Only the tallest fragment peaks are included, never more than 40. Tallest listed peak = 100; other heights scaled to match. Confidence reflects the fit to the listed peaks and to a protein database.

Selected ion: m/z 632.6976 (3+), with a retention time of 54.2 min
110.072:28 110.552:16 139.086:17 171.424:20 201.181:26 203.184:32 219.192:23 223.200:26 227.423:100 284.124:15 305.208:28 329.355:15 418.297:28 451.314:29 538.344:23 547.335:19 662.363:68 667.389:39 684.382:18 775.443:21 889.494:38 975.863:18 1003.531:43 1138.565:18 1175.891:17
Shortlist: {"(itraq8)-LEDINNILESK(itraq8)": 0.99}
Mods: an iTRAQ 8-plex tag on the N-terminus and an iTRAQ 8-plex tag on K11
Theoretical neutral mass: 1895.0825 Da
Error: -6.1 ppm
Matched intensity: 46%
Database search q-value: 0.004
Observed mass: 1895.071 Da
Fragment ions:
| m/z | ion |
|---|---|
| 451.314 | y1 |
| 538.344 | y2 |
| 667.389 | y3 |
| 418.297 | b1 |
| 547.335 | b2 |
| 662.363 | b3 |
| 775.443 | b4 |
| 889.494 | b5 |
| 1003.531 | b6 |
| 305.208 | whole tag |

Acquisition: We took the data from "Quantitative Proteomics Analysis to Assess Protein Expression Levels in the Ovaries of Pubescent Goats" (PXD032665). Sample: Capra hircus. Conditions of this sample: strain: Anhui white goat; material: ovary; itraq mix: prepubertal and pubertal ovaries. The digest was prepared with trypsin. Instrument: Q Exactive HF.